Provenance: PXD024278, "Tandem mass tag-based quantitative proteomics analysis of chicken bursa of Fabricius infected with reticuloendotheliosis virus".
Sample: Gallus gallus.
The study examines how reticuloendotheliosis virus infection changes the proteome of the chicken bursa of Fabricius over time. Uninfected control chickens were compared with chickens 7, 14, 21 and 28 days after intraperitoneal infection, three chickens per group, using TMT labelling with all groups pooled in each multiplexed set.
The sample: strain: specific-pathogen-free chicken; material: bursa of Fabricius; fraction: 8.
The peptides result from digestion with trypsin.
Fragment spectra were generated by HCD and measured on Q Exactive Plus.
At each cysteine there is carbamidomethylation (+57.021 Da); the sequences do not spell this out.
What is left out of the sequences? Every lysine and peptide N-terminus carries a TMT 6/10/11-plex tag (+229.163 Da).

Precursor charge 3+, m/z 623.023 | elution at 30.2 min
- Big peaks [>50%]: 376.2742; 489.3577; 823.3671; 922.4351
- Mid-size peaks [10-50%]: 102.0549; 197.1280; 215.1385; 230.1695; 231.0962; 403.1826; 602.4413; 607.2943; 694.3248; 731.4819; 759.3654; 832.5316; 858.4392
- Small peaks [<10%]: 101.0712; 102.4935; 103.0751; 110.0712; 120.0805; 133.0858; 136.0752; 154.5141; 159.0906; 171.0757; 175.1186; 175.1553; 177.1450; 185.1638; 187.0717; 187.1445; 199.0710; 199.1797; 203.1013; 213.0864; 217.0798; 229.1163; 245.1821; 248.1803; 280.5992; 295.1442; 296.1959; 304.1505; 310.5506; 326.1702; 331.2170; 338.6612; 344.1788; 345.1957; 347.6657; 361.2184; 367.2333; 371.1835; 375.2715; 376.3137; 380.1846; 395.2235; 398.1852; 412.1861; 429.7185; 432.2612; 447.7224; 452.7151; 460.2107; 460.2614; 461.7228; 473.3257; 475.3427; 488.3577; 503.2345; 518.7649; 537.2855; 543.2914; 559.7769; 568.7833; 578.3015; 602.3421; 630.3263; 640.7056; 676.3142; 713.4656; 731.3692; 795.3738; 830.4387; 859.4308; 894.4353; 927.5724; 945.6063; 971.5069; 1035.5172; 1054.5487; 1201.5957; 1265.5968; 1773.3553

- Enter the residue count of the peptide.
  12 amino acid residues.

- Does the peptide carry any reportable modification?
  Yes - oxidation on M3.

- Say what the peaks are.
  376.2742 = y1 +K, 489.3577 = y2 +L, 245.1821 = y2^2+, 602.4413 = y3 +I, 731.4819 = y4 +E, 832.5316 = y5 +T, 945.6063 = y6 +L, 331.2170 = b1 +T, 460.2614 = b2 +E, 607.2943 = b3 +M[Oxidation], 694.3248 = b4 +S, 823.3671 = b5 +E, 922.4351 = b6 +V, 1035.5172 = b7 +L, 1265.5968 = b9 +TE, 713.4656 = y4-18, 543.2914 = b3-64, 630.3263 = b4-64, 676.3142 = b4-18, 759.3654 = b5-64, 858.4392 = b6-64, 432.2612 = a2, 795.3738 = a5, 894.4353 = a6, 187.1445 = LT-28 internal, 197.1280 = LT-18 internal, 199.0710 = SE-18 internal, 203.1013 = TE-28 internal, 213.0864 = TE-18 internal, 215.1385 = LT internal, 217.0798 = SE internal, 229.1163 = EV internal, 231.0962 = TE internal, 326.1702 = LTE-18 internal, 344.1788 = LTE internal, 102.0549 = immonium E, 230.1695 = tag ion

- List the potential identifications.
  TEM[Oxidation]SEVLTEILK (confidence 99%)

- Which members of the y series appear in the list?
  y1, y2, y3, y4, y5 and y6.

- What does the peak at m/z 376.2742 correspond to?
  The peak at m/z 376.2742 comes from y1, that is, the last residue (K), charge 1+.